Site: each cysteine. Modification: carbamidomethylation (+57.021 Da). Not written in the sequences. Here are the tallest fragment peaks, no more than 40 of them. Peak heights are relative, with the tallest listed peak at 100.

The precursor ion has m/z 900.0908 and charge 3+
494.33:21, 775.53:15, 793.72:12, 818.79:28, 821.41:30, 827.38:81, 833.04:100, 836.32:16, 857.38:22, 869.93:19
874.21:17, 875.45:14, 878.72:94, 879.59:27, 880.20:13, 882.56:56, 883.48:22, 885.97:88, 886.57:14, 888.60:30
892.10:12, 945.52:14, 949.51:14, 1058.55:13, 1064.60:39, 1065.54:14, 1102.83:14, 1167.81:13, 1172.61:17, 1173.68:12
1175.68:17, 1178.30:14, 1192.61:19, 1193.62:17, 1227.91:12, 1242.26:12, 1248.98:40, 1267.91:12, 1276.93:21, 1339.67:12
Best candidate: unknown
Observed mass: 2697.251 Da

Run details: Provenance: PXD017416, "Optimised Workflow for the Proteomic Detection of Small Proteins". The sample originates from Bacillus subtilis subsp. subtilis str. 168. Sample details: strain: 168 trp+; material: cells; extract: Lys-C digest; method: LTQ Orbitrap Elite, CID. Fragmentation: CID. Low-resolution MS/MS; allow 0.5 m/z on fragment masses.